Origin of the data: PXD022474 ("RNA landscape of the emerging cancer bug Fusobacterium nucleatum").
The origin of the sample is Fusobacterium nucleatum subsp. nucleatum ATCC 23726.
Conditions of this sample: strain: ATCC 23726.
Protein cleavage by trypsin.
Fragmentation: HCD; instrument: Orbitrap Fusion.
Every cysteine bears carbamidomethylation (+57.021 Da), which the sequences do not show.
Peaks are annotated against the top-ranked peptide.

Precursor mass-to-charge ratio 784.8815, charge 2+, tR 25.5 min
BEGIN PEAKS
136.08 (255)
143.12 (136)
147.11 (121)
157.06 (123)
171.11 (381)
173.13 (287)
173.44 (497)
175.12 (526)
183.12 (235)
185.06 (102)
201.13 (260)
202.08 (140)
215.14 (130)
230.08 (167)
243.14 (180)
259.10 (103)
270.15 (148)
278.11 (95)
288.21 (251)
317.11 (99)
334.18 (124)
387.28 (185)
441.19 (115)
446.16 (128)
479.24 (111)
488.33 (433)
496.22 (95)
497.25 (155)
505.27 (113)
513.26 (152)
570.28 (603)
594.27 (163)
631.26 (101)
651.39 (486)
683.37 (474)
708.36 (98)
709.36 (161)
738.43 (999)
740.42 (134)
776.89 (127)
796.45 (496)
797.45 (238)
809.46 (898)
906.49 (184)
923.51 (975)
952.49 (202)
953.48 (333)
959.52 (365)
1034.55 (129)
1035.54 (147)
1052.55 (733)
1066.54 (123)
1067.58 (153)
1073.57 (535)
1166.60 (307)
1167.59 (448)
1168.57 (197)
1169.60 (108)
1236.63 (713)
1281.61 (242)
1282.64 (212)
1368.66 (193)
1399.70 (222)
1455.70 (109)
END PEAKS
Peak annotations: 136.08 is immonium Y, 173.13 is a2+, 175.12 is y1+, 183.12 is b2-H2O+, 201.13 is b2+, 202.08 is internal-SN, 230.08 is internal-NN(deam), 270.15 is b3-H2O+, 288.21 is y2+, 387.28 is y3+, 446.16 is internal-SNN(deam)E, 488.33 is y4+, 651.39 is y5+, 738.43 is y6+, 809.46 is y7+, 923.51 is y8+, 1034.55 is y9-H2O+, 1035.54 is y9-NH3+, 1052.55 is y9+, 1167.59 is y10+, 1281.61 is y11+, 1368.66 is y12+, 1455.70 is y13+
Peptide call: LSSNN(deam)ENASYTVLR
Estimated confidence: 55%
Next best: LSSN(deam)NENASYTVLR, 45%
Protein's organism: Fusobacterium nucleatum
Neutral mass: 1567.748 Da